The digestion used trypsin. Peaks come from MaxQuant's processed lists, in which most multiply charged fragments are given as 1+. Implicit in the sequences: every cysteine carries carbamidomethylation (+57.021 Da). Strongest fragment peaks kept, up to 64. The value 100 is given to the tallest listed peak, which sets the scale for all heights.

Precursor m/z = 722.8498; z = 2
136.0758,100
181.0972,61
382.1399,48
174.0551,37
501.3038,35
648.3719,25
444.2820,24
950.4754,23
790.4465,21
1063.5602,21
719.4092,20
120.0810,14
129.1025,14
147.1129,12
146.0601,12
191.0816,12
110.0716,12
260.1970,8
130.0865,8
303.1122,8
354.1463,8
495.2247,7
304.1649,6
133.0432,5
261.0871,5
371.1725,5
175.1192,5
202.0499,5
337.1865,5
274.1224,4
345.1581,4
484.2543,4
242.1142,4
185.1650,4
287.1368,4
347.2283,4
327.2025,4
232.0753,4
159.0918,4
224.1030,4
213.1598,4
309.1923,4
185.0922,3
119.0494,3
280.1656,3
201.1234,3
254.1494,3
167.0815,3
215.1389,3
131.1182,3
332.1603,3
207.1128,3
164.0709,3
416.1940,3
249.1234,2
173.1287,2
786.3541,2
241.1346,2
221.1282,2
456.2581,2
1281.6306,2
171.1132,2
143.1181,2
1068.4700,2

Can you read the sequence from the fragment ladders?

The precursor at m/z 722.8498, charge 2+, has a neutral mass of 1443.685 Da.

y series read C-terminus first; origin at water plus a proton (19.018):
y1 147.1129: +128.0951 = K
y2 260.1970: +113.0841 = L/I
y3 347.2283: +87.0313 = S
y4 444.2820: +97.0537 = P
y5 501.3038: +57.0218 = G
y6 648.3719: +147.0681 = F
y7 719.4092: +71.0373 = A
y8 790.4465: +71.0373 = A
y9 950.4754: +160.0289 = C(+57.02)
y10 1063.5602: +113.0848 = L/I
y? 1281.6306: +218.0704 = a gap (could be A + M(+15.99), or M + S, in either order)
End of the y ladder to MH+: 163.06 = Y

b series | from N-terminus | start H+ (1.007):
b? 382.1399: +381.1326 = a gap, left open
b? 495.2247: +113.0848 = L/I

So far the sequence reads Y[218.0704]LCAAFGPSLK, with masses in place of the unread parts. Each L may be isoleucine.

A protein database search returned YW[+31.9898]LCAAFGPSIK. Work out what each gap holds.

Gap 218.0704 -> W[+31.9898] (218.069)
The whole peptide comes to 1443.686 Da, against 1443.685 measured.

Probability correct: 0.90
Fragment ions:
y1: 147.1129
y2: 260.1970
y3: 347.2283
y4: 444.2820
y5: 501.3038
y6: 648.3719
y7: 719.4092
y8: 790.4465
y9: 950.4754
y10: 1063.5602
y11: 1281.6306
b2: 382.1399
b3: 495.2247
y1-H2O: 129.1025
y1-NH3: 130.0865
a2: 354.1463
int. PS-H2O: 167.0815
int. SI-CO: 173.1287
int. PS: 185.0922
int. SI: 201.1234
int. GPS-H2O: 224.1030
int. CA: 232.0753
int. GPS: 242.1142
int. LC: 274.1224
int. CAA: 303.1122
int. W[+31.9898]L-CO: 304.1649
int. W[+31.9898]L: 332.1603
int. LCA: 345.1581
int. LCAA: 416.1940
F immonium: 120.0810
C(cam) immonium: 133.0432
Y immonium: 136.0758
W immonium: 159.0918